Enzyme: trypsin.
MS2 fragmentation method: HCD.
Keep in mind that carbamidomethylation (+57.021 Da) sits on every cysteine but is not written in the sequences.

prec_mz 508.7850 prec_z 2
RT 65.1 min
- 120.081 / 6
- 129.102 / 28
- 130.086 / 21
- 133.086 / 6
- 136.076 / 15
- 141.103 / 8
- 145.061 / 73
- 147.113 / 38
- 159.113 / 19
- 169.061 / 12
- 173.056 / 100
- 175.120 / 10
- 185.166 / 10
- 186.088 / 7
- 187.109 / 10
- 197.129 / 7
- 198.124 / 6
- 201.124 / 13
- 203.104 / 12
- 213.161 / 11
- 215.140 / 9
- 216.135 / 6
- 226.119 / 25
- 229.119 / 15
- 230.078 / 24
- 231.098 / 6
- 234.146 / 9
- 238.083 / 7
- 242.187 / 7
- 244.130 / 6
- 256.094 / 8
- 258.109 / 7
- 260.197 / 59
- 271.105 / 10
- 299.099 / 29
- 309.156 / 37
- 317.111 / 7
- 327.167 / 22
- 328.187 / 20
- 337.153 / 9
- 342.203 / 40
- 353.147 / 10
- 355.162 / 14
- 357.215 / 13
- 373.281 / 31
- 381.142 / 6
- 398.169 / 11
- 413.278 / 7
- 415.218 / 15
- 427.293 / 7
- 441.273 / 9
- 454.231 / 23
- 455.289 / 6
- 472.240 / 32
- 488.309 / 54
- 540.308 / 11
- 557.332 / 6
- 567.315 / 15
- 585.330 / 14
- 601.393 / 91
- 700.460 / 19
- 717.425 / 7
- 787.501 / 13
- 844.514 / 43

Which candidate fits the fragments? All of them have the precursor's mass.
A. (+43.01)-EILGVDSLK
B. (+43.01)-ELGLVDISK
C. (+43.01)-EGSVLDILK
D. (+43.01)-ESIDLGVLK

Select C ((+43.01)-EGSVLDILK). Ion matches (b and y): 4 for A, 4 for B, 11 for C and 4 for D.

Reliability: 99%
Identified fragments:
ion	m/z
y1-H2O	129.102
y1-NH3	130.086
a1	145.061
y1	147.113
int. SV-CO	159.113
b1	173.056
int. VL-CO	185.166
int. SV	187.109
int. LD-CO	201.124
int. VL	213.161
int. GSV-H2O	226.119
int. LD	229.119
b2	230.078
y2-H2O	242.187
int. GSV	244.130
y2	260.197
b3-H2O	299.099
b3	317.111
int. VLD	328.187
int. LDI	342.203
int. GSVL	357.215
y3	373.281
b4-H2O	398.169
int. SVLD	415.218
int. VLDI	441.273
int. LDIL	455.289
y4	488.309
y5	601.393
y6	700.460
y7	787.501
y8	844.514